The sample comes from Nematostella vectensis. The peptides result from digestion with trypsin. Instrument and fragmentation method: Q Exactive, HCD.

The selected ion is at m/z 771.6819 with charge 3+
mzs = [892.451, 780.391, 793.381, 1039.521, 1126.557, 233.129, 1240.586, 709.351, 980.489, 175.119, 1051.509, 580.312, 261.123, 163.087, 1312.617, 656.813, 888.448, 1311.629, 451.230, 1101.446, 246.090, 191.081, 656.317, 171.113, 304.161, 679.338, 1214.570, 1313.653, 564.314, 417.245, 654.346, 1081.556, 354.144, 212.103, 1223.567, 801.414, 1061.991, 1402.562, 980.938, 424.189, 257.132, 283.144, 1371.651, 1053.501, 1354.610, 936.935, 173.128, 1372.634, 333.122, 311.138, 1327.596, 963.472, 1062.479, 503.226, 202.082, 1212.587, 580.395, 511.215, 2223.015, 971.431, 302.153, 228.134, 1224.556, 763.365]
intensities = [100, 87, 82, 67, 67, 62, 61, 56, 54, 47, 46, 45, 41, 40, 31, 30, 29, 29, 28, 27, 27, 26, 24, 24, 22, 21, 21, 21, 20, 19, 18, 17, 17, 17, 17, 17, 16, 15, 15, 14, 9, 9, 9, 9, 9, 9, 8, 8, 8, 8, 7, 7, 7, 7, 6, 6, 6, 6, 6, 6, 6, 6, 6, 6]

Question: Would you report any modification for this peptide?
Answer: Yes. The peptide carries the following: carbamylation on the N-terminus.

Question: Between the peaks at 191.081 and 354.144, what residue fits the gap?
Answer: The residue matching the gap of 163.063 is tyrosine (Y), residue mass 163.063.

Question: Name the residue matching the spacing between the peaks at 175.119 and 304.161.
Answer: A residue mass of 129.043, that of glutamate (E), matches the observed gap of 129.042.

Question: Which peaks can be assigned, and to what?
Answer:
175.12	y1
304.16	y2
417.25	y3
580.31	y4
709.35	y5
780.39	y6
1081.56	y9
1212.59	y10
936.94	y16 2+
1061.99	y18 2+
191.08	b1
354.14	b2
1101.45	b9
763.37	y6-NH3
963.47	y8-NH3
1402.56	b12-H2O
163.09	a1

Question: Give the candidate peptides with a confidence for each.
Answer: (+43.01)-FYSSNSEKDMTSLAEYIER 90%

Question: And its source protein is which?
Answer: Histidine kinase/HSP90-like ATPase domain-containing protein (NEMVEDRAFT_v1g181671, A7RT97), residues 528 to 546.

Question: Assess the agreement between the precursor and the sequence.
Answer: Error in ppm: -1.2 (calculated m/z 771.6828).

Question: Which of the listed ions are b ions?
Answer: b1, b2 and b9.

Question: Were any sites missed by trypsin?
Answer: Number missed: 1, directly after K8.